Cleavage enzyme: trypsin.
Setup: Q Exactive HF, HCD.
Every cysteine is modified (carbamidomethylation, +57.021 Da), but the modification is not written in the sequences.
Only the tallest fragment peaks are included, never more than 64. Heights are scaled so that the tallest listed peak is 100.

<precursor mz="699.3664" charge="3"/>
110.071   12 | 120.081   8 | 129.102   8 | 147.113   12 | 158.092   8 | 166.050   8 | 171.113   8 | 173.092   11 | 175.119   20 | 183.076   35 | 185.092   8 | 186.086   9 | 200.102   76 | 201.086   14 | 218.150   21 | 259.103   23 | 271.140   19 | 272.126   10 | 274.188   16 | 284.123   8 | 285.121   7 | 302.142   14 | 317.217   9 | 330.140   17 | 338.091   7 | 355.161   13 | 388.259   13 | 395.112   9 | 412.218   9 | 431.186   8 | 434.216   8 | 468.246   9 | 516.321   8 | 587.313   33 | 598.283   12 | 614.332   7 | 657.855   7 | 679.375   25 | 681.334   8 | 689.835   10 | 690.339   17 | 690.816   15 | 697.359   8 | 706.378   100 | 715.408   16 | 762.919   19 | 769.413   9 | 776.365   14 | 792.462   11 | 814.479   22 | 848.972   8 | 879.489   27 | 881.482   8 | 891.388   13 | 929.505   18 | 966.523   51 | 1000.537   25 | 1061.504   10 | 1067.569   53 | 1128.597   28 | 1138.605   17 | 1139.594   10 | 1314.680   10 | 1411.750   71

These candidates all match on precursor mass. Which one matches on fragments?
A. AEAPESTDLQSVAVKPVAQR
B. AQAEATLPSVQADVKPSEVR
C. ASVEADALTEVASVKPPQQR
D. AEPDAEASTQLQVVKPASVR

Which one? B, AQAEATLPSVQADVKPSEVR. Totals of matched b and y ions: 3 for A, 17 for B, 1 for C and 3 for D.

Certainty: 99%
Fragment ions: {"158.092": "y1-NH3", "173.092": "internal-AT", "175.119": "y1", "183.076": "b2-NH3", "185.092": "internal-PS", "200.102": "b2", "201.086": "internal-AE", "271.140": "b3", "272.126": "internal-AEA", "274.188": "y2", "412.218": "internal-PSVQ", "587.313": "y5", "598.283": "internal-PSVQAD", "614.332": "y11++", "657.855": "y12++", "706.378": "y13++", "715.408": "y6", "762.919": "y14++", "814.479": "y7", "848.972": "y16++", "929.505": "y8", "1000.537": "y9", "1128.597": "y10", "1314.680": "y12", "1411.750": "y13"}
Likely also present: GSNATSSLYQAVAK (2+, m/z 698.85): y1 147.113, y2 218.150, b3 259.103, y3 317.217, b4 330.140, b5 431.186, y6 679.375, y7 792.462, y8 879.489, y9 966.523, y10 1067.569, y11 1138.605